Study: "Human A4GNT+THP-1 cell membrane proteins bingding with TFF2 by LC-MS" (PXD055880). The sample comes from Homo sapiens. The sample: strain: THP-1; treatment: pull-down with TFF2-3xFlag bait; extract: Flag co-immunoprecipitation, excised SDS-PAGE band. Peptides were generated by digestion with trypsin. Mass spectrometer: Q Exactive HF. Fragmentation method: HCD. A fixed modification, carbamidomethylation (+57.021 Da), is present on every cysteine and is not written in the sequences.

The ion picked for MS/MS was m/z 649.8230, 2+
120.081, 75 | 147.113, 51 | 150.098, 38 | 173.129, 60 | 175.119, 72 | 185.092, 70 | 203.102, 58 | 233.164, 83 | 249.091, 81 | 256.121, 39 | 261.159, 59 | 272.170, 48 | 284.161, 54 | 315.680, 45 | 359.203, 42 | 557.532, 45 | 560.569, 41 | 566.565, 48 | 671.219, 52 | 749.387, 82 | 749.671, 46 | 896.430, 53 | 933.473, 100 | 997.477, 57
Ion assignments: imm. F (120.081), y_1 (175.119), b_2-18 (185.092), b_2 (203.102), int(TM[+15.9949]) (249.091), y_2 (272.170), b_3-18 (284.161), y_3 (359.203), y_7 (749.387), y_8 (896.430), y_9-64 (933.473), y_9 (997.477)
Top hit: TTVTM[+15.9949]VGSFSPR 99%
PTMs: oxidation on M5
Chemical formula: C55H91N15O19S
Mass error: -1.7 ppm
Bonds covered: 7 of 11
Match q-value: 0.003
From protein: Plexin-C1 (PLXNC1, O60486)
Precursor neutral mass: 1297.631 Da
Order not fixed by the main ion series: V6-F9